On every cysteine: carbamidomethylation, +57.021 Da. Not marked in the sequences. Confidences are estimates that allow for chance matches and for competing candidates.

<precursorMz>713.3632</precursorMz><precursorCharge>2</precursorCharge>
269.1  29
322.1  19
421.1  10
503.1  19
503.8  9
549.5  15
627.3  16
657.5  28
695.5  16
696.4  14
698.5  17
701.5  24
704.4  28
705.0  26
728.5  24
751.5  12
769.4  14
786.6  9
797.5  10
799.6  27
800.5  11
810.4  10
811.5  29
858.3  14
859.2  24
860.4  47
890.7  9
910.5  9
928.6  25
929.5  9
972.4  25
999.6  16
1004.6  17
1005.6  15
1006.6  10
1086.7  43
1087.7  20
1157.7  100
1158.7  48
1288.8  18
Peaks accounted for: 657.5 -> y6 | 728.5 -> y7 | 799.6 -> y8 | 928.6 -> y9 | 999.6 -> y10 | 1086.7 -> y11 | 1157.7 -> y12 | 1288.8 -> y13 | 269.1 -> b2 | 627.3 -> b6 | 698.5 -> b7 | 769.4 -> b8 | 322.1 -> b3-H2O | 704.4 -> precursor-H2O++ | 800.5 -> y8 isotope | 929.5 -> y9 isotope | 1087.7 -> y11 isotope | 1158.7 -> y12 isotope
Sequences that fit: {"HMASAEAAGNIVVR": "99%"}
Modified residues: none | Molecular formula: C59H100N20O19S | Calculated mass: 1424.7194 Da | Precursor mass error: -5.3 ppm | Share of listed intensity explained: 57% | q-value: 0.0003 | Protein: Uncharacterized protein (CHLRE_02g111800v5, A0A2K3E312) | Measured neutral mass: 1424.712 Da | Order taken from the database: G9-R14

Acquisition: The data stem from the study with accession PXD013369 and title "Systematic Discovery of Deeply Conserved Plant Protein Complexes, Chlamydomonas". Sample origin: Chlamydomonas reinhardtii. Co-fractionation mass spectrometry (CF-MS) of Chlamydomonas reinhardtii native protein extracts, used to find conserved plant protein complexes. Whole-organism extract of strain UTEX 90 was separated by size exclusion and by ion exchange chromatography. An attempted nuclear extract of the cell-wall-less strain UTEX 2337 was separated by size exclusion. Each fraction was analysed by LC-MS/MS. The sample: run type: fraction series; strain: UTEX 2337 (cell wall-less); material: whole cells; extract: nuclear extract (CelLytic PN kit); method: size exclusion fractionation (BioSep-SEC-s4000), Orbitrap Fusion; fraction: 34. The protein sample was treated with trypsin for digestion. Low-resolution MS/MS; allow 0.5 m/z on fragment masses.